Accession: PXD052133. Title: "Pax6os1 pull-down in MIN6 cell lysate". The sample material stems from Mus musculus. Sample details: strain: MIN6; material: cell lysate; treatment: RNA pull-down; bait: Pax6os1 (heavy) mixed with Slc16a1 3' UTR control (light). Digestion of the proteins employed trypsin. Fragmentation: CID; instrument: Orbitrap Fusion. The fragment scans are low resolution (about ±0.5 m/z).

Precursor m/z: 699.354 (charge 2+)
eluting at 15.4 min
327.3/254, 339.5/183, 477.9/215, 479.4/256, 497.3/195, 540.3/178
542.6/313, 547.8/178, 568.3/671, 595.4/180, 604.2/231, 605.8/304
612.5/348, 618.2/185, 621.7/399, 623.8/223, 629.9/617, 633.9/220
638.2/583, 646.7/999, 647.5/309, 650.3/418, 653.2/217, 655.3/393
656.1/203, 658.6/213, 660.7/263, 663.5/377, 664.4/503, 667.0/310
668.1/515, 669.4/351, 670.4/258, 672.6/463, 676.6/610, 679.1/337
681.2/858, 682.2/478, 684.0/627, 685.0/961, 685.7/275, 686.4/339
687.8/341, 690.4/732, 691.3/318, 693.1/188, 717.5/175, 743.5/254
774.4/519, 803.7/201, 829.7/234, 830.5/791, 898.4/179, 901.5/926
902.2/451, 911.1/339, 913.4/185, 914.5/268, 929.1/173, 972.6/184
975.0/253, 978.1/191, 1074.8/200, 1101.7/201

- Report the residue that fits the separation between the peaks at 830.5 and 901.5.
  They sit 71.0 apart, and that matches alanine (A) (residue mass 71.0).

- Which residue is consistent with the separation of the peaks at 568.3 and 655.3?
  Gap 87.0: serine (S), residue mass 87.0.

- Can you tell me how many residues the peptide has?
  Residue count: 14.

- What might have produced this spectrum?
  {"APQSLASSNSAQAR(+10.01)": "confident, 99%"}

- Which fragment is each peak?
  y7 (743.5); y8 (830.5); y9 (901.5); y11 (1101.7); b5 (497.3); b6 (568.3); b7 (655.3); b5-H2O (479.4); a6 (540.3); prec-H2O++ (690.4); b7 iso1 (656.1)

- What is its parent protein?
  Neuronal migration protein doublecortin (Dcx, O88809), residues 158 to 171.

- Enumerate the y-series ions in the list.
  y7, y8, y9 and y11.

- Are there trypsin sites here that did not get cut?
  It has none.